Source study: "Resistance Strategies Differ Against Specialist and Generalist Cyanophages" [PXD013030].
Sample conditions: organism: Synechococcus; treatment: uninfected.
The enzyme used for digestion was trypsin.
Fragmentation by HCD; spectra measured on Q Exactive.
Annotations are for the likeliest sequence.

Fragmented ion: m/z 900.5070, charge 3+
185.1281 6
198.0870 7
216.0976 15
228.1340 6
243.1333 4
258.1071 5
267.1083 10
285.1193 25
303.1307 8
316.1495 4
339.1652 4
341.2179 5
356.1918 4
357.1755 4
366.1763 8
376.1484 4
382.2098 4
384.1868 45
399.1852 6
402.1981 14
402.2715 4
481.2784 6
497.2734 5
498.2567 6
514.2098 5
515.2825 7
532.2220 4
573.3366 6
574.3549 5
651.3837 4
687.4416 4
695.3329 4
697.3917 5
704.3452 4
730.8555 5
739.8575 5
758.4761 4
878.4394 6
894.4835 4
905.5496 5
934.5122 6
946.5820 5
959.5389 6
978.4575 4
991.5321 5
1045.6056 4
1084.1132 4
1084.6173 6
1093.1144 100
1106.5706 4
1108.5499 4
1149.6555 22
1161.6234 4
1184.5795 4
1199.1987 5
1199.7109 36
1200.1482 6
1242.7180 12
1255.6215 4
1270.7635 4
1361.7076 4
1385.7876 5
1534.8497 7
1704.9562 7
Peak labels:
402.2715 → y4
574.3549 → y6
687.4416 → y7
758.4761 → y8
905.5496 → y9
1534.8497 → y15
1704.9562 → y17
959.5389 → y19(2+)
1093.1144 → y22(2+)
1149.6555 → y23(2+)
1199.1987 → y24(2+)
1242.7180 → y25(2+)
216.0976 → b2
303.1307 → b3
402.1981 → b4
515.2825 → b5
1084.1132 → y22-18(2+)
198.0870 → b2-18
285.1193 → b3-18
384.1868 → b4-18
497.2734 → b5-18
185.1281 → AL internal
228.1340 → IN internal
382.2098 → PGIN internal
481.2784 → PGINV internal
1084.6173 → y22-18(2+) 13C
Peptide candidates: {"[+57.0215]-GTSVLPGINVGIGKDDTLFALTAGVVK": "25%"}